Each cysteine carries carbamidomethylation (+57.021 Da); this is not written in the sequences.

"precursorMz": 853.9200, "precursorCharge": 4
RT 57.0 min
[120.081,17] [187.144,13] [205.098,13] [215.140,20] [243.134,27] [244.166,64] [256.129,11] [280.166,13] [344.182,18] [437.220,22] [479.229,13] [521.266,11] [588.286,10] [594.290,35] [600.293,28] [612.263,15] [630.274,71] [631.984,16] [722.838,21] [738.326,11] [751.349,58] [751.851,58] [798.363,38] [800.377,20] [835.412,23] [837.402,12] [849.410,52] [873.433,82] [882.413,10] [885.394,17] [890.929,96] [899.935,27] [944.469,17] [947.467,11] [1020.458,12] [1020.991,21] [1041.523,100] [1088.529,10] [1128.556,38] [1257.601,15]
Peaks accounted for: 120.081 -> F immonium; 244.166 -> y2; 256.129 -> int(SPA); 344.182 -> int(TIE); 437.220 -> y9++; 521.266 -> y11++; 849.410 -> parent-H2O++++; 873.433 -> y9; 944.469 -> y10; 1041.523 -> y11; 1128.556 -> y12; 1257.601 -> y13
Peptide matches:
- (ac)-FGAYMQVHIQNDGPVTIELESPAPGTATSDPK | 60%

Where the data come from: The sample analysed here came from Homo sapiens. Proteins were proteolysed with trypsin. These are HCD spectra.